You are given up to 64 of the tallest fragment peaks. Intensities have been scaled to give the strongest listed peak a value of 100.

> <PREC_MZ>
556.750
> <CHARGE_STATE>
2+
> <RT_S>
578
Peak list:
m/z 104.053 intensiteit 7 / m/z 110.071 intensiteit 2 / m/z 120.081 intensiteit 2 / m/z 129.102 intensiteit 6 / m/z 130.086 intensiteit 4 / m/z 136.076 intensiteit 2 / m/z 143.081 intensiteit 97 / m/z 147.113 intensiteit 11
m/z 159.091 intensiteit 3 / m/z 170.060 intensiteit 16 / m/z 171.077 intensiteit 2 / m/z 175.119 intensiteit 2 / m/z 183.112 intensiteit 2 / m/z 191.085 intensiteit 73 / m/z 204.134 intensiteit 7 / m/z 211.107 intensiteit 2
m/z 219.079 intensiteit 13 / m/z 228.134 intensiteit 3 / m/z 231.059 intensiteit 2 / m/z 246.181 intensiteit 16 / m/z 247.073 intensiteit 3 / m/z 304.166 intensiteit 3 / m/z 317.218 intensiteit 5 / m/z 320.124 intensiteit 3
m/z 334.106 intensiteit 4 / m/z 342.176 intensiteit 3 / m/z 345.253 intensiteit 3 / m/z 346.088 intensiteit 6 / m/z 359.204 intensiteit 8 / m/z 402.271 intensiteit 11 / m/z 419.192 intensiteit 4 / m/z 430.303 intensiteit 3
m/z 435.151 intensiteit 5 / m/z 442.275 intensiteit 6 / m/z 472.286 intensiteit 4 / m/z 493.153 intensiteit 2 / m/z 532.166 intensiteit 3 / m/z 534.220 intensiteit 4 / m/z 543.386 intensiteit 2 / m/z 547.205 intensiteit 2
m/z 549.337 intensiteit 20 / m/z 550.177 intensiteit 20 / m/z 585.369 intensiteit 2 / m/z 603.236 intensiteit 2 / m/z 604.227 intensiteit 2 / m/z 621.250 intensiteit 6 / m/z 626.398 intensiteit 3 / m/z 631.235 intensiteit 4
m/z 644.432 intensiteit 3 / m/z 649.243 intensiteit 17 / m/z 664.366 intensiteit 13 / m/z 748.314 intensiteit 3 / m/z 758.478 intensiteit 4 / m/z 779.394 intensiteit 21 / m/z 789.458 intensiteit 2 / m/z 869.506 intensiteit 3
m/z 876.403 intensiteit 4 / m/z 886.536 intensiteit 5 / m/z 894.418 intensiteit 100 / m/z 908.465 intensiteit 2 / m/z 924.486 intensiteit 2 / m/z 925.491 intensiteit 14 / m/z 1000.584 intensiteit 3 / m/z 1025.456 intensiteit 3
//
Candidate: SMDDDFGVVK
Match confidence: near certain
Intensity explained: 55%; Backbone bonds with an ion: 9 of 9; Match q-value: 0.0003; Order taken from the database: none
Fragment ions:
147.113  y1
246.181  y2
345.253  y3
402.271  y4
549.337  y5
664.366  y6
779.394  y7
894.418  y8
1025.456  y9
219.079  b2
334.106  b3
129.102  y1-18
130.086  y1-17
876.403  y8-18
191.085  a2
231.059  int. DD
247.073  int. MD
304.166  int. FGV
320.124  int. DFG
346.088  int. DDD
419.192  int. DFGV
435.151  int. DDFG
493.153  int. DDDF
104.053  M immonium
120.081  F immonium

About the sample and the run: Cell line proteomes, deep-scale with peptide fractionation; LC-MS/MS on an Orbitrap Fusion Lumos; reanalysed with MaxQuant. The digesting enzyme was trypsin. The instrument was Orbitrap Fusion Lumos.